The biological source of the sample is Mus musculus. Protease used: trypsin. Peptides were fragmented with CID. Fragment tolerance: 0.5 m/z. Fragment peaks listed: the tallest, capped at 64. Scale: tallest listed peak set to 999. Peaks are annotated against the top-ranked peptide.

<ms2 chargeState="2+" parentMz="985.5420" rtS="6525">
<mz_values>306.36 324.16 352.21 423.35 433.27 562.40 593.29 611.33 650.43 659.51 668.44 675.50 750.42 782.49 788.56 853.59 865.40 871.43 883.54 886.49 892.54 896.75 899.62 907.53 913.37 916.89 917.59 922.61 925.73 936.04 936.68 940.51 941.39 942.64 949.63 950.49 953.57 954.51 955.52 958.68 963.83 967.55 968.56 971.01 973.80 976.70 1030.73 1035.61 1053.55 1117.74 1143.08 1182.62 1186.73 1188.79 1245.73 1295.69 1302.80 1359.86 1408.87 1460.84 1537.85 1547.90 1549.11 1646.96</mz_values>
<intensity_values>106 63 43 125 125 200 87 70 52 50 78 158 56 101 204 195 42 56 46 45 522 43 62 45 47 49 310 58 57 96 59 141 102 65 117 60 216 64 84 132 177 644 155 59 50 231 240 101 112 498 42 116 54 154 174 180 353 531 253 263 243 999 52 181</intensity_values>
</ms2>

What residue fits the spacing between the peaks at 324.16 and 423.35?
The gap is 99.19, which matches valine (V), residue mass 99.07.

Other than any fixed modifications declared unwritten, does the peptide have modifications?
Yes - a TMT 6/10/11-plex tag on K18.

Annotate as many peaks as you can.
- 306.36: b3-H2O
- 324.16: b3
- 423.35: b4
- 433.27: y2
- 562.40: y3
- 593.29: b6-H2O
- 611.33: b6
- 650.43: b7-H2O
- 668.44: b7
- 675.50: y4
- 782.49: b9
- 788.56: y5
- 853.59: b10
- 883.54: y16-H2O++
- 892.54: y16++
- 899.62: y6-H2O
- 917.59: y6
- 922.61: b11-H2O
- 936.04: y17++
- 940.51: b11
- 941.39: b11 isotope
- 976.70: precursor-H2O++
- 1030.73: y7
- 1035.61: b12-H2O
- 1053.55: b12
- 1117.74: y8
- 1182.62: b13
- 1188.79: y9
- 1245.73: y10
- 1295.69: b14
- 1302.80: y11
- 1359.86: y12
- 1408.87: b15
- 1460.84: y13
- 1537.85: b16
- 1547.90: y14
- 1646.96: y15

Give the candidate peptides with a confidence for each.
1) VSHVSTGGGASLELLEGK(tmt) | almost certain, 99%

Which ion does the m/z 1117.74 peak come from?
Ion: y8. m/z: 1117.74. Corresponds to the last 8 residues (SLELLEGK), charge 1+.

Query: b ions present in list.
b3, b4, b6, b7, b9, b10, b11, b12, b13, b14, b15 and b16.

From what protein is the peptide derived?
Phosphoglycerate kinase 1 (Pgk1, P09411), residues 389 to 406; it is shared, with other genes numbering 1.

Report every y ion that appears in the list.
y2, y3, y4, y5, y6, y7, y8, y9, y10, y11, y12, y13, y14, y15, y16 and y17.